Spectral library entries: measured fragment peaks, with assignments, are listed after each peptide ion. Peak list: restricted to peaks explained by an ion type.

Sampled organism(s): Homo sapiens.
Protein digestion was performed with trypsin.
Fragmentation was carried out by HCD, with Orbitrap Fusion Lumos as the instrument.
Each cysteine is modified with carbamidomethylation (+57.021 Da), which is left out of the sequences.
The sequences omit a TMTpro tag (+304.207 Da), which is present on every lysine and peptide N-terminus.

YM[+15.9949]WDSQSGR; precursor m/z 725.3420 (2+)
158.092,0.03 <y1-NH3+>
175.118,0.03 <y1+>
232.140,0.02 <y2+>
302.145,0.04 <y3-NH3+>
305.214,0.04 <intact tag>
319.172,0.02 <y3+>
440.283,0.14 <a1+>
447.231,0.01 <y4+>
468.277,0.07 <b1+>
517.236,0.02 <y5-NH3+>
534.262,0.34 <y5+>
551.315,0.03 <b2-CH4SO+>
615.312,0.03 <b2+>
649.290,0.02 <y6+>
693.342,1.00 <precursor-CH4SO++>
818.342,0.03 <y7-NH3+>
835.368,0.04 <y7+>
852.421,0.11 <b4-CH4SO+>
916.420,0.03 <b4+>
918.406,0.07 <y8-CH4SO+>
939.452,0.01 <b5-CH4SO+>
1067.511,0.02 <b6-CH4SO+>
1257.548,0.02 <b8-H2O+>
Conf.: 0.99

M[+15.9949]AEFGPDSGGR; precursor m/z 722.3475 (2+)
158.092,0.01 <y1-NH3+>
175.119,0.02 <y1+>
272.135,0.01 <y3-NH3+>
289.162,0.02 <y3+>
305.214,0.01 <intact tag>
359.167,0.02 <y4-NH3+>
376.194,0.27 <y4+>
452.250,0.02 <b1+>
459.289,0.01 <b2-CH4SO+>
588.274,0.01 <y6+>
588.332,0.04 <b3-CH4SO+>
628.268,0.02 <y7-NH3+>
645.295,0.03 <y7+>
652.330,0.02 <b3+>
690.347,1.00 <precursor-CH4SO++>
735.400,0.03 <b4-CH4SO+>
792.363,0.07 <y8+>
792.422,0.03 <b5-CH4SO+>
799.399,0.02 <b4+>
856.420,0.02 <b5+>
921.406,0.02 <y9+>
992.443,0.06 <y10+>
1004.501,0.08 <b7-CH4SO+>
1068.499,0.02 <b7+>
Conf.: 0.99

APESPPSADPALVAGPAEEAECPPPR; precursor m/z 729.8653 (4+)
141.102,0.13 <int(PA-CO)>
155.081,0.04 <int(GP)>
169.097,0.13 <int(PA)>
175.118,0.13 <y1+>
233.642,0.10 <y4++>
272.171,0.06 <y2+>
282.180,0.14 <int(PAL)>
284.123,0.09 <int(ADP)>
298.139,0.11 <int(PAE)>
348.256,0.05 <a1+>
353.181,0.04 <int(PPSA)>
355.160,0.05 <int(ADPA)>
369.224,0.13 <y3+>
371.155,0.15 <int(PSAD)>
376.251,0.64 <b1+>
381.249,0.05 <int(PALV)>
427.181,0.07 <int(PAEE)>
449.249,0.08 <y4-NH3+>
466.276,0.69 <y4+>
468.208,0.35 <int(PPSAD)>
574.352,0.05 <a3+>
602.347,0.36 <b3+>
626.307,0.25 <y5+>
626.784,0.09 <y11++>
661.384,0.14 <a4+>
671.368,0.43 <b4-H2O+>
689.378,1.00 <b4+>
755.349,0.22 <y6+>
826.387,0.33 <y7+>
955.429,0.26 <y8+>
1041.553,0.07 <b8+>
1084.471,0.20 <y9+>
1138.568,0.06 <b9-H2O+>
1155.509,0.11 <y10+>
1156.580,0.20 <b9+>
1252.562,0.30 <y11+>
1309.583,0.31 <y12+>
1380.620,0.21 <y13+>
1479.689,0.06 <y14+>
1480.689,0.07 <y14+ iso1>
Conf.: 0.99

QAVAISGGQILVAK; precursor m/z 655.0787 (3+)
115.050,0.03 <int(GG)>
145.061,0.04 <int(SG)>
186.087,0.07 <int(GQ)>
199.180,0.05 <int(IL-CO)>
202.082,0.05 <int(SGG)>
227.175,0.03 <int(IL)>
243.108,0.07 <int(GGQ)>
254.150,0.03 <int(AIS-H2O)>
272.160,0.02 <int(AIS)>
305.214,0.04 <intact tag>
330.140,0.27 <int(SGGQ)>
433.273,0.09 <b1+>
451.320,0.52 <y1+>
504.310,0.18 <b2+>
522.357,0.96 <y2+>
575.383,0.02 <a3+>
603.378,0.43 <b3+>
621.425,0.67 <y3+>
674.415,1.00 <b4+>
734.509,0.50 <y4+>
759.504,0.03 <a5+>
787.499,0.73 <b5+>
847.593,0.08 <y5+>
856.521,0.03 <b6-H2O+>
874.531,0.21 <b6+>
913.542,0.02 <b7-H2O+>
931.553,0.06 <b7+>
988.574,0.15 <b8+>
1088.637,0.04 <a9+>
1116.632,0.39 <b9+>
1229.716,0.05 <b10+>
Conf.: 0.99